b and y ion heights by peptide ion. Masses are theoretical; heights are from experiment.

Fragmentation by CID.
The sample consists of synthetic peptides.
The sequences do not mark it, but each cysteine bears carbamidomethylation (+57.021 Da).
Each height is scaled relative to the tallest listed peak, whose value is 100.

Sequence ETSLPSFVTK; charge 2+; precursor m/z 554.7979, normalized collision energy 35
231.10;1%(b2) 248.16;2%(y2) 291.17;1%(y5++) 318.13;1%(b3) 339.69;2%(y6++) 347.23;1%(y3)
396.24;3%(y7++) 431.21;4%(b4) 439.75;1%(y8++) 490.28;1%(y9++) 494.30;1%(y4) 528.27;1%(b5)
581.33;2%(y5) 615.30;1%(b6) 678.38;100%(y6) 762.37;1%(b7) 791.47;1%(y7) 861.44;1%(b8)
878.50;5%(y8) 962.48;1%(b9) 979.55;1%(y9)

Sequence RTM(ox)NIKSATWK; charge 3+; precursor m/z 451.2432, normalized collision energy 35
147.11;18%(y1) 167.10;1%(y2++) 203.10;2%(b3++) 253.14;1%(y4++) 258.16;3%(b2) 260.12;8%(b4++)
296.66;1%(y5++) 333.19;12%(y2) 360.71;13%(y6++) 380.71;5%(b6++) 405.19;12%(b3) 417.25;11%(y7++)
424.23;61%(b7++) 434.24;21%(y3) 459.74;5%(b8++) 505.28;12%(y4) 519.23;61%(b4) 592.31;100%(y5)
598.31;2%(y10++) 603.31;54%(b10++) 632.32;84%(b5) 720.40;36%(y6) 760.41;12%(b6) 847.45;3%(b7)
918.48;1%(b8) 947.53;1%(y8)

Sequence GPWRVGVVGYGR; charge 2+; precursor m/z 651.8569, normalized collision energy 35
232.14;2%(y2) 327.18;2%(b6++) 341.16;10%(b3) 354.20;2%(y7++) 395.20;6%(y3) 426.25;4%(b8++)
452.23;28%(y4) 481.78;21%(y9++) 497.26;30%(b4) 536.29;7%(b10++) 551.29;42%(y5) 564.80;5%(b11++)
574.82;18%(y10++) 596.33;9%(b5) 623.35;38%(y11++) 653.35;1%(b6) 707.38;90%(y7) 752.42;28%(b7)
806.45;100%(y8) 851.49;41%(b8) 908.51;18%(b9) 962.55;4%(y9) 1071.57;23%(b10) 1128.59;30%(b11)
1148.63;2%(y10)

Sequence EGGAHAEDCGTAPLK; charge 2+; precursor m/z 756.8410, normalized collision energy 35
244.09;1%(b3) 260.20;2%(y2) 315.13;1%(b4) 357.25;57%(y3) 384.15;1%(b8++) 428.29;16%(y4)
431.21;1%(y8++) 452.19;19%(b5) 464.17;1%(b9++) 492.68;1%(b10++) 523.23;21%(b6) 529.33;3%(y5)
543.20;1%(b11++) 578.72;2%(b12++) 586.36;9%(y6) 599.78;63%(y11++) 627.25;4%(b13++) 635.30;10%(y12++)
652.27;15%(b7) 663.81;19%(y13++) 692.32;48%(y14++) 746.39;34%(y7) 767.30;24%(b8) 861.41;33%(y8)
927.33;4%(b9) 984.35;3%(b10) 990.46;67%(y9) 1061.49;100%(y10) 1085.40;11%(b11) 1156.43;51%(b12)
1198.55;14%(y11) 1253.49;1%(b13) 1269.59;1%(y12) 1326.61;1%(y13) 1366.57;12%(b14) 1383.63;1%(y14)